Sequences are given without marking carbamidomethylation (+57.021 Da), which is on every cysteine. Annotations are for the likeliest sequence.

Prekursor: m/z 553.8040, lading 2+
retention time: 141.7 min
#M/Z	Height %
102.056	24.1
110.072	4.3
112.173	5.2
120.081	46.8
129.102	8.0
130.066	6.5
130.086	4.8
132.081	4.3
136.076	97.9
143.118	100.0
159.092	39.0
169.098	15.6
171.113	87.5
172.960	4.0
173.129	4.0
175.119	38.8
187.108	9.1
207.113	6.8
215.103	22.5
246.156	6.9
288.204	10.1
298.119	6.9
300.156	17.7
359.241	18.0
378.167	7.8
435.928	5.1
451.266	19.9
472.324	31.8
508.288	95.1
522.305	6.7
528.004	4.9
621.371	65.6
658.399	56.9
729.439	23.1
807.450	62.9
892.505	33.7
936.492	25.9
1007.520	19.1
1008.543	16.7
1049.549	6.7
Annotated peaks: {"y(1)": 175.119, "y(2)": 246.156, "y(3)": 359.241, "y(4)": 472.324, "y(5)": 658.399, "y(6)": 729.439, "y(7)": 892.505, "y(8)": 1007.520, "b(2)": 215.103, "b(3)": 378.167, "a(2)": 187.108, "imm(Y)": 136.076, "imm(W)": 159.092}
Assignment: VDYAWILAR 99%
Mods: none
Chemical formula: C53H79N13O13
Precursor mass error: +1.3 ppm
Backbone bonds with an ion: 8 of 8
Protein: Apolipoprotein D (APOD, F7FST1)
Residues: 143-151
Neutral mass: 1105.593 Da

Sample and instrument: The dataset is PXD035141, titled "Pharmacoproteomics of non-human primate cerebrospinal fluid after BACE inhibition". The sample under study is from Macaca mulatta. Conditions of this sample: material: cerebrospinal fluid. The enzyme used for digestion was trypsin. These are HCD spectra acquired on Q Exactive.